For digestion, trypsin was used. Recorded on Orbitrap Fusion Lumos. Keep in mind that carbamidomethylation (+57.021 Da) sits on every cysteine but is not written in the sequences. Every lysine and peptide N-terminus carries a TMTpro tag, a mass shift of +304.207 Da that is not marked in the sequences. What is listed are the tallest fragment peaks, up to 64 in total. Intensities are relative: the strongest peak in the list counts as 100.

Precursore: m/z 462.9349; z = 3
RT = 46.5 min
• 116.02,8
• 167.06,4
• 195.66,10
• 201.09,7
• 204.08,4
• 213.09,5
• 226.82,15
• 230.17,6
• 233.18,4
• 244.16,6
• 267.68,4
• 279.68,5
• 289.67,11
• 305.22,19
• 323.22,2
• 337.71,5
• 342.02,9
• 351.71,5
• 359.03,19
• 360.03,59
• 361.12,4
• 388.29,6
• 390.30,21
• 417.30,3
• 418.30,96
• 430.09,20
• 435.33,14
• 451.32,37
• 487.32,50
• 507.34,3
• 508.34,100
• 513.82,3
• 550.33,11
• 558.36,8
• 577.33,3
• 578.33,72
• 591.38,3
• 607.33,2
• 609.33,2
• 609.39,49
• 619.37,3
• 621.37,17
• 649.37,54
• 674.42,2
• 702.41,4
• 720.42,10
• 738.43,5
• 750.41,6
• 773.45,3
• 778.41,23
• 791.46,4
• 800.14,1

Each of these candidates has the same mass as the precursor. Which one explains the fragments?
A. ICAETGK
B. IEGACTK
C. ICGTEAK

A
Count of matched b and y ions: 8 for A, 2 for B and 3 for C.

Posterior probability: 99%
Identified fragments: 201.09 int AE | 305.22 cleaved tag | 361.12 int CAE | 390.30 a1 | 418.30 b1 | 451.32 y1 | 508.34 y2 | 550.33 a2 | 578.33 b2 | 591.38 y3-H2O | 609.39 y3 | 621.37 a3 | 649.37 b3 | 720.42 y4-H2O | 738.43 y4 | 750.41 a4 | 778.41 b4 | 791.46 y5-H2O